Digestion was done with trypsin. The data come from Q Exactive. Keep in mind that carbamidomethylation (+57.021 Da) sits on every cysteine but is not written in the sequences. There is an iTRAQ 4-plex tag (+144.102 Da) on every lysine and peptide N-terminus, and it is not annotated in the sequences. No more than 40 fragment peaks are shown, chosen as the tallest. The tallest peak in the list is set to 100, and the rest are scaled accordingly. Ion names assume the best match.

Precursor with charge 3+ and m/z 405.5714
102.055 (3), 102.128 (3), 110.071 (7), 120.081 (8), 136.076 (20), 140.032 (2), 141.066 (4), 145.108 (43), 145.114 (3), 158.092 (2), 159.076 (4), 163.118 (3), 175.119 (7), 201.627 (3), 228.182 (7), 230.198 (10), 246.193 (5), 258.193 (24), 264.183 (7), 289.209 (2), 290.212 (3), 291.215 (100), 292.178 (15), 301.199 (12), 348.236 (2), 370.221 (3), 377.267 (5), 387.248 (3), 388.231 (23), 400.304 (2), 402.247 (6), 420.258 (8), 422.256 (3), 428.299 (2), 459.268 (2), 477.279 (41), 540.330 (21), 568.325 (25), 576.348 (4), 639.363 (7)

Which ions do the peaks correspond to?
y1 +K at 291.215, y2 +E at 420.258, y3 +G at 477.279, y4 +V at 576.348, b1 +L at 258.193, b3 +FY at 568.325, b4 +A at 639.363, y2-H2O at 402.247, y2-H2O++ at 201.627, y3-H2O at 459.268, b2-H2O at 387.248, a1 at 230.198, a2 at 377.267, a3 at 540.330, imm E at 102.055, imm F at 120.081, imm Y at 136.076, intact tag at 145.108

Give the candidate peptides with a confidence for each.
LFYAVGEK - 99%

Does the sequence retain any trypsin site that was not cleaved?
No missed sites.

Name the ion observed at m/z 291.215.
The ion at m/z 291.215 is y1, corresponding to the last residue (K), charge 1+.